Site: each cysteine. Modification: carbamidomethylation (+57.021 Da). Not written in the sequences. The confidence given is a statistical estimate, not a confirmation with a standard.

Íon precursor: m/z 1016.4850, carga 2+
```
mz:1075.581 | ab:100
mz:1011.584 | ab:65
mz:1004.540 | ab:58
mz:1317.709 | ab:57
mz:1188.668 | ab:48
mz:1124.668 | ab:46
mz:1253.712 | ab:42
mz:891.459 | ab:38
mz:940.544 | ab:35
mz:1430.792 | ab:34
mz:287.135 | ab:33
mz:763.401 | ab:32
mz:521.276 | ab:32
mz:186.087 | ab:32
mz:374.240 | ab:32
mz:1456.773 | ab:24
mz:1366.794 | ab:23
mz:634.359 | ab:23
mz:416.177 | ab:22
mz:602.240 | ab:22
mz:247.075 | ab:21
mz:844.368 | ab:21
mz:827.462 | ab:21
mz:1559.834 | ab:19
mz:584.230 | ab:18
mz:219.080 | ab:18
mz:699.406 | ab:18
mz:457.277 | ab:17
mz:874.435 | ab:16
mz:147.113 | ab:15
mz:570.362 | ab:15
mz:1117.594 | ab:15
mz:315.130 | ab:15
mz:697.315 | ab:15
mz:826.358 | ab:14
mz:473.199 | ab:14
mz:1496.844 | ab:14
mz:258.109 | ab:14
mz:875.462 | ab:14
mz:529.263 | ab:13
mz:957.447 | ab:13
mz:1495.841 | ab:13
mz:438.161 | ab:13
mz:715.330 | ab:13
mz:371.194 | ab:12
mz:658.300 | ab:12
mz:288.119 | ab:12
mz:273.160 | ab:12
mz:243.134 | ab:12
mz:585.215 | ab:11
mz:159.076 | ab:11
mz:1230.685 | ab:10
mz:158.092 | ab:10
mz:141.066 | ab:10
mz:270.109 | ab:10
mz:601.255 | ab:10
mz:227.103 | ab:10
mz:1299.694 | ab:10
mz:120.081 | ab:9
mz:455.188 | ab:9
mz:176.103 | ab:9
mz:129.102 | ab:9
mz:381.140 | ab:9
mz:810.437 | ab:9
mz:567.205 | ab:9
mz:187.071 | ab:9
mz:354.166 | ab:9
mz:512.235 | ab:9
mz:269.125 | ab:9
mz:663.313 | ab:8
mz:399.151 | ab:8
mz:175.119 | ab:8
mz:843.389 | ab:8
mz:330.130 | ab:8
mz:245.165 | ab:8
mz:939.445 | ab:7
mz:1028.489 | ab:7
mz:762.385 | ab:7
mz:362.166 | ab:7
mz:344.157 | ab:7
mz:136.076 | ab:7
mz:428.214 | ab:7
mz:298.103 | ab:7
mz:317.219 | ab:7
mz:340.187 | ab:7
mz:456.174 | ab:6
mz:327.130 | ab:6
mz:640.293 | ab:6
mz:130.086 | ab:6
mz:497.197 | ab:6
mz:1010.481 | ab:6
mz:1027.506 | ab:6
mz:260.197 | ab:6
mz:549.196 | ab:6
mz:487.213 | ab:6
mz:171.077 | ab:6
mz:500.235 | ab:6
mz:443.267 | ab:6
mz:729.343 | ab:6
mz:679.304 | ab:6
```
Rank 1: DMVDDPELLELVEMEVR
Certainty: 90%
Lower-ranked matches: none close
Mass error: +0.7 ppm
Bond coverage: 8 of 16
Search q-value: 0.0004
Protein match: Elongation factor Tu (tuf, A0A857DGL7)
Order taken from the database: D1-M2, V3-D5, P6-E7, L9-E10, E13-V16
Ion assignments:
158.092	y1-NH3
175.119	y1
219.080	a2
247.075	b2
663.313	y5
762.385	y6
875.462	y7
1117.594	y9
1230.685	y10
1456.773	y12

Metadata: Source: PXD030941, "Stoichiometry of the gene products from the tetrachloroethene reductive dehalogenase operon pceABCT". The analysed material came from Dehalobacter restrictus. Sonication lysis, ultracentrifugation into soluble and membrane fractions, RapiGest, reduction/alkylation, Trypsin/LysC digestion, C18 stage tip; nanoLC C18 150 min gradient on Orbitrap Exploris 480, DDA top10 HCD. The enzyme used for digestion was trypsin. How were the spectra acquired? On Orbitrap Exploris 480, using HCD.